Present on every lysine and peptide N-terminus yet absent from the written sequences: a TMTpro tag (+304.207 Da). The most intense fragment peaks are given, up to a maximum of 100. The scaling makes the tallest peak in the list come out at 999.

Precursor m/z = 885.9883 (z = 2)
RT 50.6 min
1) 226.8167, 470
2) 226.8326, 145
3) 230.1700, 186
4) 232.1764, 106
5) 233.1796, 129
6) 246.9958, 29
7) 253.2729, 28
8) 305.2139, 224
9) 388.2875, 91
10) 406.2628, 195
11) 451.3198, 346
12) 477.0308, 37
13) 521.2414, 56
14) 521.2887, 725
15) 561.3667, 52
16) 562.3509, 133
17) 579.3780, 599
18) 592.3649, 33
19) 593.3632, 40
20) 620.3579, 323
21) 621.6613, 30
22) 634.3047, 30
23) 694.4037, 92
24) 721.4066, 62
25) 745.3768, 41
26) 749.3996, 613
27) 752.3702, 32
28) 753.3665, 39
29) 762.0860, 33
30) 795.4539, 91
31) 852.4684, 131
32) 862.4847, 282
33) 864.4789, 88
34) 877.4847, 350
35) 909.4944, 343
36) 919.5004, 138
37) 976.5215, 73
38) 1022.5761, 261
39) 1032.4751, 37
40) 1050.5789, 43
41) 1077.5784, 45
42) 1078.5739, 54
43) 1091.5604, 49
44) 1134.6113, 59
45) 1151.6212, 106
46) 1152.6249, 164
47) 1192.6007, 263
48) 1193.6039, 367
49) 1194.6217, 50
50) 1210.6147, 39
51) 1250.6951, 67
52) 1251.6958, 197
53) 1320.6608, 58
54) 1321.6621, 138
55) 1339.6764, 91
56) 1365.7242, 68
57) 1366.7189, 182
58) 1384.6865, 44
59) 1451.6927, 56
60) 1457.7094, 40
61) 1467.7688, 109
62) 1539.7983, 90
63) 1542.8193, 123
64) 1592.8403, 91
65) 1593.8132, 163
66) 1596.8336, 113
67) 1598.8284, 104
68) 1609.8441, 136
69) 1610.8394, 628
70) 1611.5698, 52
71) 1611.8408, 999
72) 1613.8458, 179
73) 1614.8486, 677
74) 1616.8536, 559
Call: TDVELGGTDQK
Confidence: near certain
Elemental formula: C63[13C]14H129N15[15N]4O27
Precursor mass error: -2.0 ppm
Bond coverage: 10 of 10
Protein's organism: Bdellovibrio bacteriovorus
Precursor neutral mass: 1769.962 Da
Order not shown by the fragments: none
Peaks accounted for: b2 = 521.2887; b4 = 749.3996; y2 = 579.3780; b9 iso1 = 1193.6039; precursor-NH3^2 = 877.4847; y1 = 451.3198; y6 = 909.4944; b3 = 620.3579; b5 = 862.4847; b9 = 1192.6007; y7 = 1022.5761; intact tag = 305.2139; b1 = 406.2628; b6 = 919.5004; y2-NH3 = 562.3509; y5 = 852.4684; y8 = 1151.6212; y3 = 694.4037; y4 = 795.4539; b7 = 976.5215; y10 = 1365.7242; y9 = 1250.6951; a4 = 721.4066; b10 = 1320.6608; b8 iso1 = 1078.5739; y2-H2O = 561.3667; b8 = 1077.5784; a3 = 592.3649

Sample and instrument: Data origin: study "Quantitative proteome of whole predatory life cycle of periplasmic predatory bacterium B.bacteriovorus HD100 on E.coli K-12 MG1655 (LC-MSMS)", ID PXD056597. The sample comes from Bdellovibrio bacteriovorus HD100. Recorded for this sample: strain: HD100 and K-12 MG1655; material: cell pellet; genotype: wild type; medium: Ca/HEPES buffer. Proteolytic enzyme: trypsin. Instrument | Orbitrap Fusion Lumos.